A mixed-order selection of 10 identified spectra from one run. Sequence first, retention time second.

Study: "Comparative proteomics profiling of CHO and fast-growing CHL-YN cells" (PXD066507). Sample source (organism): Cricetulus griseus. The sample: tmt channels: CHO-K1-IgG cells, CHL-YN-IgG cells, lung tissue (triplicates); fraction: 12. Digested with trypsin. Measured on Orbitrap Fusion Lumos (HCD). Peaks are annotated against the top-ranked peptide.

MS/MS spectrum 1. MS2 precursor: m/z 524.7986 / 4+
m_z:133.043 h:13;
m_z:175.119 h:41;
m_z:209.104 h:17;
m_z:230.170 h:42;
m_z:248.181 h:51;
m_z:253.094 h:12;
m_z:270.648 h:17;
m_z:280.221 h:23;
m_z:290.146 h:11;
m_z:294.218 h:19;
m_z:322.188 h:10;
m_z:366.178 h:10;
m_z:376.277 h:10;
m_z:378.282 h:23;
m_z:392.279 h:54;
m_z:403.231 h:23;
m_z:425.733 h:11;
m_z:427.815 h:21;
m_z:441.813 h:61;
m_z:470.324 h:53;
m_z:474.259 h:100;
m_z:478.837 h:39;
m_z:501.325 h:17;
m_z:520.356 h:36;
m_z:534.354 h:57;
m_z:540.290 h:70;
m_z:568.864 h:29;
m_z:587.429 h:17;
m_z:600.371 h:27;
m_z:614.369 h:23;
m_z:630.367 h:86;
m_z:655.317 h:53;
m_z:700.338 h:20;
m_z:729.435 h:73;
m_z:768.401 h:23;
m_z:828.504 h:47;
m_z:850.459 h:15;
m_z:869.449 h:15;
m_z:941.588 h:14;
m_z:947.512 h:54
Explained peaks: y1 (175.12), y2 (290.15), y3 (403.23), y4 (540.29), y4^2 (270.65), y5 (655.32), y6 (768.40), y7 (869.45), b1 (587.43), b1^2 (294.22), b3^2 (392.28), b4^2 (441.81), b5^2 (470.32), b6^2 (534.35), b7^2 (614.37), internal DH (253.09), internal IDH (366.18), imm(C(cam)) (133.04), intact tag (230.17)
Peptide: (+229.16)-K(+229.16)PVVGQC(+57.02)TIDHLDR
Assignment confidence: 99%
Other candidates: nothing close
Eluted at 42.9 min

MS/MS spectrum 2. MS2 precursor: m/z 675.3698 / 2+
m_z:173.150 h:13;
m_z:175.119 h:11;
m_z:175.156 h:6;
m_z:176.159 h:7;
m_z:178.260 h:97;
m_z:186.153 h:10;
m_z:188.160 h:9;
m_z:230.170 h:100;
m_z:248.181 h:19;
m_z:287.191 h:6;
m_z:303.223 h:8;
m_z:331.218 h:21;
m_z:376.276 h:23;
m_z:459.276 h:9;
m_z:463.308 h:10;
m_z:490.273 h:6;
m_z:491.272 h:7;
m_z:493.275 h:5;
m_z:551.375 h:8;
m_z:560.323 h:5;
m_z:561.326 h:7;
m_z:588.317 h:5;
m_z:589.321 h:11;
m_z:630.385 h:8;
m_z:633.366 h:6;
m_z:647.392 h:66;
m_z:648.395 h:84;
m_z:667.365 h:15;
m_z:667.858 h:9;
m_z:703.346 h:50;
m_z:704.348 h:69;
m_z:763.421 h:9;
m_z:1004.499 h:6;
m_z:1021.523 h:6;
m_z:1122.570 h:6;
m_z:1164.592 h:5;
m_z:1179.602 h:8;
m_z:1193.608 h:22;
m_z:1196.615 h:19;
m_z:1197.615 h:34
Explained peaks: y1 (376.28), y2 (463.31), y4 (647.39), b1 (331.22), b2 (459.28), b3 (588.32), b4 (703.35), a1 (303.22), a3 (560.32), intact tag (230.17)
Peptide: (+229.16)-TQEDPSSK(+229.16)
Assignment confidence: 99%
Other candidates: nothing close
Eluted at 23.5 min

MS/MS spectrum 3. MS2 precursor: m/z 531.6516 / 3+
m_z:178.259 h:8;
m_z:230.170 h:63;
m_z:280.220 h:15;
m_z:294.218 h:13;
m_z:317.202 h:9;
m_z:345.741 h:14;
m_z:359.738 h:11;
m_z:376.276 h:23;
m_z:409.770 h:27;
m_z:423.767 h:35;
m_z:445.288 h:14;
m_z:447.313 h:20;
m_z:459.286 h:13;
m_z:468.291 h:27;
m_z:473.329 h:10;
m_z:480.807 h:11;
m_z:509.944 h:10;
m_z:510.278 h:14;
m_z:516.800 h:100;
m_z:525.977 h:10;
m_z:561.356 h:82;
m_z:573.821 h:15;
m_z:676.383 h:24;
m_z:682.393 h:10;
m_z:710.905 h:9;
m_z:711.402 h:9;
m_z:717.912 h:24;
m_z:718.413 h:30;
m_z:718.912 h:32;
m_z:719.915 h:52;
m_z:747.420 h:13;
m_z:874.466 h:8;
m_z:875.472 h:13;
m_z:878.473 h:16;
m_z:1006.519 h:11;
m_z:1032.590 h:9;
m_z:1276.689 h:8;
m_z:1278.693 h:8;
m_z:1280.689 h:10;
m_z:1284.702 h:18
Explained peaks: y1 (376.28), y2 (447.31), y3 (561.36), y6 (875.47), y7 (1006.52), b1^2 (294.22), b2^2 (359.74), b5 (1032.59), b5^2 (516.80), b6^2 (573.82), precursor-17^3 (525.98), intact tag (230.17)
Peptide: (+229.16)-K(+229.16)MEANNAK(+229.16)
Assignment confidence: 99%
Other candidates: nothing close
Eluted at 28.3 min

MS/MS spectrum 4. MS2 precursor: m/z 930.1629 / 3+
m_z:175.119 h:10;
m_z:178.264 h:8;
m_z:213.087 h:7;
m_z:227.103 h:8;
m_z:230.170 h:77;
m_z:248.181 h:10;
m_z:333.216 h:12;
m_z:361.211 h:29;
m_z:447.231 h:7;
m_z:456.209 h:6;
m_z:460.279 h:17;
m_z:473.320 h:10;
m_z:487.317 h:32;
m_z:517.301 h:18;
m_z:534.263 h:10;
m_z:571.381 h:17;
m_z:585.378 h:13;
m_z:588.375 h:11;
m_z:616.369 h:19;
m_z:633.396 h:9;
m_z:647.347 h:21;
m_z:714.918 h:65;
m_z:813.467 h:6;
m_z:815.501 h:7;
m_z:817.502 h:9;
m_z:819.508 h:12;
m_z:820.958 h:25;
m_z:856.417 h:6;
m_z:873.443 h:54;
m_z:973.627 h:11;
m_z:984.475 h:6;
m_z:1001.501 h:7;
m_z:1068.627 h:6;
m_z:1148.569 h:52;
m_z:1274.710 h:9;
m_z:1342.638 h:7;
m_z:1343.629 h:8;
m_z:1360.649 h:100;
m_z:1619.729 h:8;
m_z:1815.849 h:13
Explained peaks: y1 (175.12), y5 (447.23), y6 (534.26), y7 (647.35), y9 (873.44), y10 (1001.50), y11 (1148.57), y13 (1360.65), y16 (1619.73), y18 (1815.85), b1 (361.21), b2 (460.28), b3 (517.30), b4 (616.37), b5 (973.63), b5^2 (487.32), b7^2 (585.38), b10^2 (714.92), b12^2 (820.96), y9-17 (856.42), y10-17 (984.48), y13-18 (1342.64), y13-17 (1343.63), a1 (333.22), a4 (588.38), internal DP (213.09), internal PE (227.10), internal PVGSD (456.21), intact tag (230.17)
Peptide: (+229.16)-MVGVK(+229.16)PVGSDPDFQPELSGAGSR
Assignment confidence: 99%
Other candidates: nothing close
Eluted at 57.0 min

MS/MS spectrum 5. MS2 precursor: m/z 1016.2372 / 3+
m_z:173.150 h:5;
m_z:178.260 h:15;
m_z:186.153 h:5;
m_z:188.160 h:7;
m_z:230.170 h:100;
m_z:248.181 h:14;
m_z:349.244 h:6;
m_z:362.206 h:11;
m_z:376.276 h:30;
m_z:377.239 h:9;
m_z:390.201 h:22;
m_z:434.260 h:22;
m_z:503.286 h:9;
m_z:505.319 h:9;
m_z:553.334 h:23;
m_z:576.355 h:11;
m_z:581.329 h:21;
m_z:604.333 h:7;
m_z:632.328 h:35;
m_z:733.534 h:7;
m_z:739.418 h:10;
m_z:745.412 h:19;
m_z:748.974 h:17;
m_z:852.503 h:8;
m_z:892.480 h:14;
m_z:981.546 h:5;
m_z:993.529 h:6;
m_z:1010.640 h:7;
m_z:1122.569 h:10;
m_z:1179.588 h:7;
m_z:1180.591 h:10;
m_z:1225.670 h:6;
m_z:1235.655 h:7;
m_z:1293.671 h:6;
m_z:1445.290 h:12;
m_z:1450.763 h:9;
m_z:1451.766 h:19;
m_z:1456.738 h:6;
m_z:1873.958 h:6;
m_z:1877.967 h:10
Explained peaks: y1 (376.28), y2 (733.53), y4 (1010.64), y6^2 (748.97), b1 (390.20), b2 (503.29), b3 (632.33), b4 (745.41), b5 (892.48), b6 (993.53), b7 (1122.57), b8 (1235.66), a1 (362.21), a3 (604.33), intact tag (230.17)
Peptide: (+229.16)-C(+57.02)LELFTELAEDK(+229.16)ENYK(+229.16)K(+229.16)
Assignment confidence: 99%
Other candidates: nothing close
Probably co-isolated: (+229.16)-FGFPEGSVELYAEK(+229.16), 2+, precursor 1016.05. Ions: b2 (434.26), y2 (505.32), y3 (576.36), b3 (581.33), y4 (739.42), y5 (852.50), y6 (981.55), b9 (1179.59), y11 (1450.76)
Eluted at 68.5 min

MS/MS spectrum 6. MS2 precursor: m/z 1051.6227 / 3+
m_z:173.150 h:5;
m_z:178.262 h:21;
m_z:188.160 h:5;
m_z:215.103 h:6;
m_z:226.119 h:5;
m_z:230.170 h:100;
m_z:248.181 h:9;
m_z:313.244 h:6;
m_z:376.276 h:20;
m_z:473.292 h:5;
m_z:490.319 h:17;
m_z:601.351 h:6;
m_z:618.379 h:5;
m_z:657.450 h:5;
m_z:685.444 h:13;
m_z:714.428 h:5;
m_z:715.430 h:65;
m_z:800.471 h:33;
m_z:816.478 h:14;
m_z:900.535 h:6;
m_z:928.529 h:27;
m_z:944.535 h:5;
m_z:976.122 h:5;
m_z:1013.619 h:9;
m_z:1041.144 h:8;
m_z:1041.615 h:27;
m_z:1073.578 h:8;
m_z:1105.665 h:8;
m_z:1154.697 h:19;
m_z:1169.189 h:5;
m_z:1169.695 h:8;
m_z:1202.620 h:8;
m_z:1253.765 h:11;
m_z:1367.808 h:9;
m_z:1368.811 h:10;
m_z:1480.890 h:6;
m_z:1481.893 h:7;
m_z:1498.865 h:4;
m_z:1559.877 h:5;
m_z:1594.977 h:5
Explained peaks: y1 (376.28), y2 (490.32), y3 (618.38), y4 (715.43), y5 (816.48), y6 (944.54), y7 (1073.58), y8 (1202.62), y9 (1559.88), b2 (215.10), b4 (685.44), b5 (800.47), b6 (928.53), b7 (1041.62), b8 (1154.70), b9 (1253.77), b10 (1367.81), b11 (1480.89), b13^2 (976.12), b16^2 (1169.19), y2-17 (473.29), y3-17 (601.35), a4 (657.45), a6 (900.54), a7 (1013.62), internal PQ (226.12), intact tag (230.17), b16^2+i (1169.70), b10+i (1368.81), b11+i (1481.89)
Peptide: (+42.01)-ATLK(+229.16)DQLIVNLLK(+229.16)EEQTPQNK(+229.16)
Assignment confidence: 99%
Other candidates: nothing close
Eluted at 72.7 min

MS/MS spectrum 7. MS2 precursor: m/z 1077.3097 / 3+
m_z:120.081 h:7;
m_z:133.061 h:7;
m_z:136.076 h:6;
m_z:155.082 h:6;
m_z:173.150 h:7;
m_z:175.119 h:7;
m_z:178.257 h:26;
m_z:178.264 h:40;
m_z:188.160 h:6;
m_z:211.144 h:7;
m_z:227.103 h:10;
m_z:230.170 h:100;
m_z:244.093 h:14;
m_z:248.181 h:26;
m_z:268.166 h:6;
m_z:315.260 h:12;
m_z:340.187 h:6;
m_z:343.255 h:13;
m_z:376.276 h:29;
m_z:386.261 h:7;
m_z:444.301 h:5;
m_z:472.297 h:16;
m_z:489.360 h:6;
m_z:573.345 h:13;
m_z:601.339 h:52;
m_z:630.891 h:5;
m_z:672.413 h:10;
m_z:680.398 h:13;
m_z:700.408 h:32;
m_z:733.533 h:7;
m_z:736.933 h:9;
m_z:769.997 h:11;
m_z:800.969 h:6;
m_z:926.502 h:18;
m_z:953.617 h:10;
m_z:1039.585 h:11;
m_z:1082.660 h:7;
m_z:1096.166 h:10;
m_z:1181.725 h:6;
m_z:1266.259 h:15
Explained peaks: y1 (376.28), y2 (733.53), y4 (953.62), y5 (1082.66), y6 (1181.73), y7^2 (770.00), y13^2 (1096.17), b1 (343.26), b2 (472.30), b3 (601.34), b4 (700.41), b6 (926.50), b7 (1039.59), a1 (315.26), a2 (444.30), a3 (573.35), a4 (672.41), internal LP (211.14), internal PE (227.10), internal PEL (340.19), imm(Y) (136.08), intact tag (230.17)
Peptide: (+229.16)-IEEVPELPLVVEDK(+229.16)VEGYK(+229.16)K(+229.16)
Assignment confidence: 99%
Other candidates: nothing close
Eluted at 72.0 min

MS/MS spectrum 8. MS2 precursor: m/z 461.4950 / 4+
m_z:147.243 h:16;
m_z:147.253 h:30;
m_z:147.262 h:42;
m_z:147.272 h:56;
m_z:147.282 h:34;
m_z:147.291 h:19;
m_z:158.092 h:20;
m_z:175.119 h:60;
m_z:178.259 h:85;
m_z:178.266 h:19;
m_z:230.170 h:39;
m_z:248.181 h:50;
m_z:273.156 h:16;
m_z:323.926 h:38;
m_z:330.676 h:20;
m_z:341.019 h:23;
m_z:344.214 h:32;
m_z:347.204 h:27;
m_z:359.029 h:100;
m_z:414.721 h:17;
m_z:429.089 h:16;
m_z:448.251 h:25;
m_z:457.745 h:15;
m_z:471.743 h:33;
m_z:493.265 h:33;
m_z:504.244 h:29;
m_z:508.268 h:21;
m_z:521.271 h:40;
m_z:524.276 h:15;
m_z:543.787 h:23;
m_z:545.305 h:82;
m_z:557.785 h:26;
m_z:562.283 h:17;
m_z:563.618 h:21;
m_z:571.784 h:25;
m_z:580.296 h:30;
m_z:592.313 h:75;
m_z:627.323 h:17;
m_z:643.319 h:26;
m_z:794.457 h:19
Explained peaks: y1 (175.12), y3 (347.20), y4 (448.25), y5 (545.31), y5^2 (273.16), y9^2 (508.27), y10^2 (543.79), y11^2 (592.31), b1 (344.21), b2 (504.24), b3^2 (330.68), b5^2 (414.72), b6^2 (471.74), b8^2 (571.78), y1-17 (158.09), b3-17 (643.32), intact tag (230.17)
Peptide: (+229.16)-NC(+57.02)RPANAERPTTAR
Assignment confidence: 99%
Other candidates: nothing close
Eluted at 14.6 min

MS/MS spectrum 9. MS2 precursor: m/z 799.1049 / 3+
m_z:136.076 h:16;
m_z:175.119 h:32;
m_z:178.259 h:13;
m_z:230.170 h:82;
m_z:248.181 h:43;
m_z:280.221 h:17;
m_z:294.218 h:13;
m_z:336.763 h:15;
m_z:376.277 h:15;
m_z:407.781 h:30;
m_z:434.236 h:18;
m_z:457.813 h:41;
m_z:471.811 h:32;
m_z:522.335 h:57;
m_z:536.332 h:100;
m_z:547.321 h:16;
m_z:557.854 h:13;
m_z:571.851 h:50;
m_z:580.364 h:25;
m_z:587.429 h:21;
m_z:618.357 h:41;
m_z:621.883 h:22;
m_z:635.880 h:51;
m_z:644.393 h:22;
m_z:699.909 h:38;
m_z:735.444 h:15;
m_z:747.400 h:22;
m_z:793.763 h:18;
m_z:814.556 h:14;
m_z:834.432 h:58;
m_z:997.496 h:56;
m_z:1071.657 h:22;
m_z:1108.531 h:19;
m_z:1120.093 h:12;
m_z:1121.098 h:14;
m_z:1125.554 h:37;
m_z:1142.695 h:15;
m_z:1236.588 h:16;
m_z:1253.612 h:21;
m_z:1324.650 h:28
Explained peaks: y1 (175.12), y4 (434.24), y5 (547.32), y6 (618.36), y7 (747.40), y8 (834.43), y9 (997.50), y10 (1125.55), y11 (1253.61), y12 (1324.65), b1 (587.43), b1^2 (294.22), b3 (814.56), b3^2 (407.78), b4^2 (471.81), b5 (1071.66), b5^2 (536.33), b6 (1142.70), b6^2 (571.85), b7^2 (635.88), b8^2 (699.91), y10-17 (1108.53), y11-17 (1236.59), imm(Y) (136.08), intact tag (230.17)
Peptide: (+229.16)-K(+229.16)LNQEAQQYSEALASTR
Assignment confidence: 99%
Other candidates: nothing close
Eluted at 54.3 min

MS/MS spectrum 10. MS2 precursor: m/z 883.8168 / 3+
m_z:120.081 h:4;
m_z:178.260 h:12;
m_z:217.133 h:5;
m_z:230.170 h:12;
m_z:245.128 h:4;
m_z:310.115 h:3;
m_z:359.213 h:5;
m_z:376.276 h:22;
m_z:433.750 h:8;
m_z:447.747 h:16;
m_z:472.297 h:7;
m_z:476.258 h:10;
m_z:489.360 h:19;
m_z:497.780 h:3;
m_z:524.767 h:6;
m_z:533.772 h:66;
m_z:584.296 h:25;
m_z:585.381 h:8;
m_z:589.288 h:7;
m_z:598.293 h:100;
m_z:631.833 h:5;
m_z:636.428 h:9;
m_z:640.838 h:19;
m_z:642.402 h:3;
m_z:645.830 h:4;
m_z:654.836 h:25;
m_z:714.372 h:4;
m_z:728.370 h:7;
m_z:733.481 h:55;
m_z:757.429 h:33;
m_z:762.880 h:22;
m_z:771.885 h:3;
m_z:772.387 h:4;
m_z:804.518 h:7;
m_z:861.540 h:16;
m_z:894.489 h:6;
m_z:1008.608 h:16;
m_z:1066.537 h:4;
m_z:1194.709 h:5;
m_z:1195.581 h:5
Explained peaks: y1 (376.28), y2 (489.36), y3 (636.43), y4 (733.48), y5 (804.52), y6 (861.54), y7 (1008.61), y9 (1194.71), b1 (359.21), b2 (472.30), b3 (585.38), b4 (642.40), b5 (757.43), b6 (894.49), b6^2 (447.75), b7^2 (476.26), b8 (1066.54), b8^2 (533.77), b9 (1195.58), b9^2 (598.29), b10^2 (654.84), b11^2 (728.37), b12^2 (771.89), b8-18^2 (524.77), b9-18^2 (589.29), b10-18^2 (645.83), b12-18^2 (762.88), internal PF-28 (217.13), internal PF (245.13), internal GDH (310.12), imm(F) (120.08), intact tag (230.17), b12^2+i (772.39)
Peptide: (+229.16)-EIIGDHGDEIFSVFGAPFLK(+229.16)
Assignment confidence: 99%
Other candidates: nothing close
Eluted at 78.6 min